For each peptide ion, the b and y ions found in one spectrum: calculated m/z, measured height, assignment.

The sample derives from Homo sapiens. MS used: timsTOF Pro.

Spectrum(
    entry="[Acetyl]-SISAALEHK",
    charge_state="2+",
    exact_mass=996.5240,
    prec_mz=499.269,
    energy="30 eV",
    data=[(243.134, 89.94, "b2+"), (284.172, 95.36, "y2+"), (330.166, 84.47, "b3+"), (401.203, 100.00, "b4+"), (413.214, 68.99, "y3+"), (472.240, 54.25, "b5+"), (526.298, 96.14, "y4+"), (585.324, 94.58, "b6+")]
)

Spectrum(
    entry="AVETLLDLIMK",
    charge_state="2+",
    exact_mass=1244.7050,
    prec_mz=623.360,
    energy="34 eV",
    data=[(504.321, 79.39, "y4+"), (619.348, 100.00, "y5+"), (627.371, 54.88, "b6+"), (732.432, 55.86, "y6+"), (742.398, 60.79, "b7+"), (845.516, 69.63, "y7+"), (946.564, 24.51, "y8+"), (1075.607, 57.86, "y9+")]
)

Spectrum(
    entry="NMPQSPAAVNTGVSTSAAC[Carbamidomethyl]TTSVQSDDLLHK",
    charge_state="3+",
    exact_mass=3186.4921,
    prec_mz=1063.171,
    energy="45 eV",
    data=[(558.234, 46.24, "b5+"), (827.426, 46.24, "y7+"), (917.436, 83.89, "y17++"), (955.484, 43.02, "y8+"), (1315.640, 100.00, "y26++"), (1471.712, 46.24, "y29++")]
)

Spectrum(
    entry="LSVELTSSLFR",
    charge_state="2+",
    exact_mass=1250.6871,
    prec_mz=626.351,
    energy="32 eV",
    data=[(429.234, 41.85, "b4+"), (609.336, 65.23, "y5+"), (710.383, 63.82, "y6+"), (823.467, 100.00, "y7+"), (952.510, 87.94, "y8+"), (1051.578, 66.65, "y9+"), (1138.610, 65.97, "y10+")]
)

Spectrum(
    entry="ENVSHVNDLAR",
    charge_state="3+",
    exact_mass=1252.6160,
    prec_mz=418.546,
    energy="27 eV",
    data=[(246.156, 46.26, "y2+"), (359.240, 40.38, "y3+"), (448.199, 16.47, "b8++"), (456.238, 45.09, "y8++"), (474.267, 19.60, "y4+"), (567.252, 47.07, "b5+"), (588.310, 36.47, "y5+"), (687.378, 100.00, "y6+"), (824.437, 27.05, "y7+"), (911.469, 11.77, "y8+")]
)

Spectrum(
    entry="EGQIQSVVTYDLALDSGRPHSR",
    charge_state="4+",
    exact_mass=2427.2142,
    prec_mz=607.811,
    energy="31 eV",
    data=[(399.210, 61.08, "y3+"), (456.226, 40.94, "y8++"), (512.768, 88.57, "y9++"), (548.286, 96.63, "y10++"), (556.273, 45.63, "b5+"), (662.342, 59.08, "y12++"), (743.873, 57.71, "y13++"), (843.932, 100.00, "y15++"), (942.489, 47.66, "b9+")]
)

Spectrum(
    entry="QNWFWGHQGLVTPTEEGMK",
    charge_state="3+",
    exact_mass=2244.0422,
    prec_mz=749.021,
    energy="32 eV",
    data=[(335.175, 49.41, "y3+"), (396.184, 75.29, "y7++"), (429.188, 20.00, "b3+"), (593.260, 55.86, "y5+"), (627.794, 57.67, "b10++"), (645.324, 42.94, "y12++"), (791.360, 100.00, "y7+"), (826.902, 66.46, "b14++"), (835.404, 55.27, "y15++"), (892.408, 28.25, "y8+"), (991.477, 27.05, "y9+"), (1001.978, 66.46, "y17++"), (1058.999, 25.29, "y18++")]
)

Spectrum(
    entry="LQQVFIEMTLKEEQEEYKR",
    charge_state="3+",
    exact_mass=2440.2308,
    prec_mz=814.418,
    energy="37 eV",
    data=[(242.150, 61.82, "b2+"), (370.208, 54.59, "b3+"), (466.277, 36.65, "y3+"), (469.277, 100.00, "b4+"), (595.320, 23.28, "y4+"), (724.362, 20.23, "y5+"), (729.429, 12.98, "b6+"), (795.416, 30.91, "b13++"), (852.421, 29.39, "y6+"), (856.912, 58.79, "y13++"), (913.454, 11.07, "y14++"), (981.464, 45.41, "y7+"), (986.988, 17.94, "y15++"), (988.488, 69.09, "b16++"), (1036.522, 41.21, "y16++"), (1100.551, 43.90, "y17++"), (1110.506, 12.60, "y8+"), (1351.685, 38.55, "y10+"), (1452.733, 16.41, "y11+")]
)

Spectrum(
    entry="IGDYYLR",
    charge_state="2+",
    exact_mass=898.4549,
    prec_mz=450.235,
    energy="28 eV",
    data=[(286.140, 30.66, "b3+"), (451.266, 28.10, "y3+"), (614.330, 36.50, "y4+"), (729.357, 38.33, "y5+"), (786.378, 100.00, "y6+")]
)

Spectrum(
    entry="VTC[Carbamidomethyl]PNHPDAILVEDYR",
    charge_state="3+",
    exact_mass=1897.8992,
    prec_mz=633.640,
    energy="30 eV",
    data=[(338.182, 61.43, "y2+"), (453.209, 48.54, "y3+"), (582.252, 62.01, "y4+"), (595.806, 66.65, "y10++"), (609.800, 42.70, "b11++"), (664.336, 72.51, "y11++"), (681.320, 51.46, "y5+"), (721.357, 29.83, "y12++"), (769.884, 35.08, "y13++"), (794.404, 72.51, "y6+"), (849.899, 100.00, "y14++"), (900.423, 70.17, "y15++"), (992.425, 34.50, "b9+"), (1105.510, 5.26, "b10+"), (1190.605, 22.80, "y10+"), (1218.594, 12.87, "b11+")]
)

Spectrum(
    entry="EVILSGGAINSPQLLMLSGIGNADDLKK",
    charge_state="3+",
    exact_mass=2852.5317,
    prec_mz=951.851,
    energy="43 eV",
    data=[(229.118, 92.43, "b2+"), (342.202, 33.64, "b3+"), (455.286, 33.18, "b4+"), (503.319, 55.47, "y4+"), (515.780, 54.49, "y10++"), (542.318, 41.70, "b5+"), (681.358, 32.23, "y13++"), (803.426, 36.96, "y7+"), (840.483, 45.02, "b9+"), (860.447, 40.75, "y8+"), (906.998, 48.34, "y17++"), (950.514, 41.24, "y18++"), (954.525, 4.27, "b10+"), (973.531, 29.86, "y9+"), (1007.536, 100.00, "y19++"), (1030.553, 27.49, "y10+"), (1041.557, 39.82, "b11+"), (1064.078, 36.50, "y20++"), (1099.596, 35.55, "y21++"), (1117.585, 46.92, "y11+"), (1128.107, 47.39, "y22++"), (1156.618, 46.44, "y23++"), (1200.134, 49.29, "y24++"), (1256.676, 33.64, "y25++")]
)